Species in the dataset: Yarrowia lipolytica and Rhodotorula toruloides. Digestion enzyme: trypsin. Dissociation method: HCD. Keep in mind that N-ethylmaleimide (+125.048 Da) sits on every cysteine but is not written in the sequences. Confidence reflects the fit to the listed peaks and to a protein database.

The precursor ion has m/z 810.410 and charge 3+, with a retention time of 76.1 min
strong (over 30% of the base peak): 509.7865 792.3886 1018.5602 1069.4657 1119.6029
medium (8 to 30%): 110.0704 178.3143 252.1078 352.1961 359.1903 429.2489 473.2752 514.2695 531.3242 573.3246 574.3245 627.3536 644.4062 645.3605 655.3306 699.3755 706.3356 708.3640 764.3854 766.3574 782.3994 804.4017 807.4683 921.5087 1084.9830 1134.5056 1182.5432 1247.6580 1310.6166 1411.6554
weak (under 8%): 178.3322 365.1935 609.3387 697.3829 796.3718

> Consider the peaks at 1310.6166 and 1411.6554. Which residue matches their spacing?
Subtraction gives 101.0388, which matches the residue mass of threonine (T) (101.0477).

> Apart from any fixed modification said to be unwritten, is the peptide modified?
Yes - deamidation on N9.

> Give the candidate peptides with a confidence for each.
HNISWGTTN[+0.9840]GIQTPNYIGSLVR
Confidence: 95%

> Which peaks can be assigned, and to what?
110.07  immonium H
252.11  b2
365.19  b3
509.79  y9(2+)
531.32  y5
644.41  y6
706.34  b13(2+)
796.37  b7
804.40  precursor-H2O(3+)
807.47  y7
921.51  y8
1018.56  y9
1069.47  b10
1119.60  y10
1182.54  b11
1247.66  y11
1310.62  b12
1411.66  b13

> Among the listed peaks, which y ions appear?
y5, y6, y7, y8, y9, y10 and y11.

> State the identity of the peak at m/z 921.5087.
The signal at m/z 921.5087 corresponds to y8, namely the last 8 residues (NYIGSLVR), charge 1+.